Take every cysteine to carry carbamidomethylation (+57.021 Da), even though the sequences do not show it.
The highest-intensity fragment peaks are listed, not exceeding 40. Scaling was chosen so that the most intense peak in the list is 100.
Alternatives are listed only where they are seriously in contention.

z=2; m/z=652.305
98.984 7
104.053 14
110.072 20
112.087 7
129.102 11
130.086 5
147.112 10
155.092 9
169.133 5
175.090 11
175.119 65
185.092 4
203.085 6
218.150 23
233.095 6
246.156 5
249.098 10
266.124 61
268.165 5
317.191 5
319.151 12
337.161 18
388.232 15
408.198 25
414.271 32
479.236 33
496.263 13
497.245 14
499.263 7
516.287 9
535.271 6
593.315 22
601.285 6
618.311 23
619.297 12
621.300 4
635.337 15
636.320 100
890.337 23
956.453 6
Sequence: MAM(ox)DSLQD(-h2o)PVAK, very low or MAM(ox)D(-h2o)SLQDPVAK, very low
What each peak is (first sequence): 147.112 is y1 | 218.150 is y2 | 414.271 is y4 | 203.085 is b2 | 890.337 is b8 | 129.102 is y1-H2O | 130.086 is y1-NH3 | 175.090 is a2 | 104.053 is Imm-M

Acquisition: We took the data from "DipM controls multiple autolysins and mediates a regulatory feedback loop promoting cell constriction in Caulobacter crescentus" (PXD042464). Material from Caulobacter vibrioides was analysed. Sample details: strain: NA1000 derivative; material: cells; extract: anti-FLAG co-immunoprecipitation after formaldehyde crosslinking. Proteins were subjected to digestion with trypsin. Peptides were fragmented with HCD and the spectra were recorded on Q Exactive Plus.